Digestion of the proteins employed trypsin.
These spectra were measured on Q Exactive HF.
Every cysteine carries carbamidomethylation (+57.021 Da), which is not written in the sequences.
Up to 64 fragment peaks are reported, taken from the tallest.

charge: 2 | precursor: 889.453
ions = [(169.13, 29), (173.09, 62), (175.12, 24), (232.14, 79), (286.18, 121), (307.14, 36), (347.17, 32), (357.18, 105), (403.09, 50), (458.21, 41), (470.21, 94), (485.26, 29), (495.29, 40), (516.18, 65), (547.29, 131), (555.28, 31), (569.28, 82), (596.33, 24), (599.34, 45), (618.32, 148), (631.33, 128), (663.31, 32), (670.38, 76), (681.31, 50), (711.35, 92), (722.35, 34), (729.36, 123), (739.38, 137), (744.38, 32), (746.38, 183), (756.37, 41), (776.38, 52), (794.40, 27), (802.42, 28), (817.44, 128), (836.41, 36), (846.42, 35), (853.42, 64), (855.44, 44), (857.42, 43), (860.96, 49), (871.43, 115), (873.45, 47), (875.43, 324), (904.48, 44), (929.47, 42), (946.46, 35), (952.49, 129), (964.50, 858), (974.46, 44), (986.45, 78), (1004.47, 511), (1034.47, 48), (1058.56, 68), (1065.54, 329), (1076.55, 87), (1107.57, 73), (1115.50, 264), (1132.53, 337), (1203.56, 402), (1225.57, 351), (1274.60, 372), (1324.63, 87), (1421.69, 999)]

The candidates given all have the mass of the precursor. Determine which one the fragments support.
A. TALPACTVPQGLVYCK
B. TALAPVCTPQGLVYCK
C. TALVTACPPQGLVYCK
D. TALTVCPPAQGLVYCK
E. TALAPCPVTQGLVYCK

(B)
The b and y ion matches total 8 for A, 12 for B, 7 for C, 6 for D and 9 for E.

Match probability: 0.99
Marked peaks: 173.09 is b2, 286.18 is b3, 307.14 is y2, 458.21 is internal PVCT, 470.21 is y3, 495.29 is internal PQGLV, 569.28 is y4, 711.35 is y12(2+), 722.35 is y6-NH3, 739.38 is y6, 964.50 is y8, 1065.54 is y9, 1225.57 is y10, 1324.63 is y11, 1421.69 is y12
Likely also present: KVEELAFSTANAEAAQEEQASIDGR, charge 3, m/z 888.77; its peaks: 175.12 is y1, 232.14 is y2, 347.17 is y3, 547.29 is y5, 599.34 is b5, 618.32 is y6, 746.38 is y7, 817.44 is b7, 875.43 is y8, 904.48 is b8, 1004.47 is y9, 1132.53 is y10, 1203.56 is y11, 1274.60 is y12